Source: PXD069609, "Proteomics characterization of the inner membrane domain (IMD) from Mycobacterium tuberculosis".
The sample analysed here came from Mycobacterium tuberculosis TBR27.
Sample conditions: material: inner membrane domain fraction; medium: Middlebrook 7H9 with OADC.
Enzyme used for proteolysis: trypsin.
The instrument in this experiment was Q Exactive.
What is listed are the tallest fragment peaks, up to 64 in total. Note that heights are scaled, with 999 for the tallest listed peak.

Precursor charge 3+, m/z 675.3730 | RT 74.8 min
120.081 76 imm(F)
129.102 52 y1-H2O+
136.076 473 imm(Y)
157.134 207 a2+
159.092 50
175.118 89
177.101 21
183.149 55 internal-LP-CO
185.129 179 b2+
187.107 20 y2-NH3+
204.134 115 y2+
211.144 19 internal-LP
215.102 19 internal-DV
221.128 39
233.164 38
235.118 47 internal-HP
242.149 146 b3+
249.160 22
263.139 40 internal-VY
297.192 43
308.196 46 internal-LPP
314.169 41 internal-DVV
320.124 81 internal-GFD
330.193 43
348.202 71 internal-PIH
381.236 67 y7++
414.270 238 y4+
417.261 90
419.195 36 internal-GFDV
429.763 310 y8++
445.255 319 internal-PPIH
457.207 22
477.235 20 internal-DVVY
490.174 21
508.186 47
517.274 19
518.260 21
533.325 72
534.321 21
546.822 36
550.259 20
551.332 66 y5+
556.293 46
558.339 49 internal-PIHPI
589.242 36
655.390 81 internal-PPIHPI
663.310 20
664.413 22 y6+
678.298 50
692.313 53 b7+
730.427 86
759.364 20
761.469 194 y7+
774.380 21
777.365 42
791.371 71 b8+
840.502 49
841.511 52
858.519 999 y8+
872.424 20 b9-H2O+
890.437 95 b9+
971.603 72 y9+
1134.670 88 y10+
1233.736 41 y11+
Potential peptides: {"IAGMGFDVVYLPPIHPIGK": "secure"}
Chemical formula: C97H150N22O23S; Cleavages seen: 12 of 18; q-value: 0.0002; Neutral mass: 2023.097 Da; Order not fixed by the main ion series: I1-A2, M4-D7, P16-I17, G18-K19